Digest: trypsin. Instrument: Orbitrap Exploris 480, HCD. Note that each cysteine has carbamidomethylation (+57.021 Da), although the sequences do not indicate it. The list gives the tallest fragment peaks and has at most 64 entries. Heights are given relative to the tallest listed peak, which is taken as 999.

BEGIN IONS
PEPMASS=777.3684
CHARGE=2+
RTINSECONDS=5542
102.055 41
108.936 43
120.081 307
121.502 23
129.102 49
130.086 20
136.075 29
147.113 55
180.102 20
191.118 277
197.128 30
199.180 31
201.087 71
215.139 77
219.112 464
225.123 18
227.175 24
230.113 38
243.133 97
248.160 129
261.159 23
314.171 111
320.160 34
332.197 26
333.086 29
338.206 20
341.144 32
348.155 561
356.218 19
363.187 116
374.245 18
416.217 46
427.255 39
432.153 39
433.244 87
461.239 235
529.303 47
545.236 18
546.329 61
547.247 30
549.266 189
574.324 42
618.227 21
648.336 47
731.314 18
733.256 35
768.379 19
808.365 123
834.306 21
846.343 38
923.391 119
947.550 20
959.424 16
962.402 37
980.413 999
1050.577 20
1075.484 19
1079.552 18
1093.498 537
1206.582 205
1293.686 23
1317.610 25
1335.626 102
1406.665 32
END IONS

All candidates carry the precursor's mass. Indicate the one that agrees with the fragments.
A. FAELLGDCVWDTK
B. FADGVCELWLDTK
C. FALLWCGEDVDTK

A

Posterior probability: 99%
Labelled peaks: 147.113 y1, 248.160 y2, 363.187 y3, 549.266 y4, 648.336 y5, 808.365 y6, 923.391 y7, 980.413 y8, 1093.498 y9, 547.247 y9^2, 1206.582 y10, 1335.626 y11, 1406.665 y12, 219.112 b2, 348.155 b3, 461.239 b4, 574.324 b5, 129.102 y1-H2O, 130.086 y1-NH3, 962.402 y8-H2O, 1075.484 y9-H2O, 1317.610 y11-H2O, 191.118 a2, 320.160 a3, 433.244 a4, 546.329 a5, 199.180 int. LL-CO, 201.087 int. AE, 215.139 int. EL-CO, 225.123 int. EL-H2O, 227.175 int. LL, 243.133 int. EL, 314.171 int. AEL, 333.086 int. GDC, 338.206 int. ELL-H2O, 356.218 int. ELL, 427.255 int. AELL, 432.153 int. GDCV, 102.055 immonium E, 120.081 immonium F